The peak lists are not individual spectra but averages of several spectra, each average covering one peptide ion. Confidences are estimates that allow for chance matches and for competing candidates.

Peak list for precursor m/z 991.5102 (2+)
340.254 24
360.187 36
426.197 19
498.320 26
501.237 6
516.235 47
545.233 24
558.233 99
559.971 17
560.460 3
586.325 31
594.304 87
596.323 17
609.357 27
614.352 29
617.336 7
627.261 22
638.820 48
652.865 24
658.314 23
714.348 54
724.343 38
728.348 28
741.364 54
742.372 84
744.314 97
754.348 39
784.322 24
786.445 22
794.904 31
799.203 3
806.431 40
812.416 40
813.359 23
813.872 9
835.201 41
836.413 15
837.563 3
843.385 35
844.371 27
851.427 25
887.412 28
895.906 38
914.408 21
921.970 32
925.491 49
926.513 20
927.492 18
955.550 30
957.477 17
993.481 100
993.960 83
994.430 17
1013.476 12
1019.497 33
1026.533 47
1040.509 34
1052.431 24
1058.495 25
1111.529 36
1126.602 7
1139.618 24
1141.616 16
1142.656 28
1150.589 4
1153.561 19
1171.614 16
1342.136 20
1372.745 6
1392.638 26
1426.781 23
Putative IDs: {"AEIDEWVITLAFPHGQR": 0.99}
PTMs: none; Calculated mass: 1981.0058 Da; Share of listed intensity explained: 28%; Bonds covered: 9 of 16; Order not shown by the fragments: A1-E5, P13-H14, G15-R17
Fragment assignments: 360.19 = y3 | 558.23 = b5 | 594.30 = y5 | 724.34 = y6-NH3 | 741.36 = y6 | 744.31 = b6 | 812.42 = y7 | 843.39 = b7 | 925.49 = y8 | 1026.53 = y9 | 1139.62 = y10

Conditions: This one is from Zea mays. Fragmentation type: CID.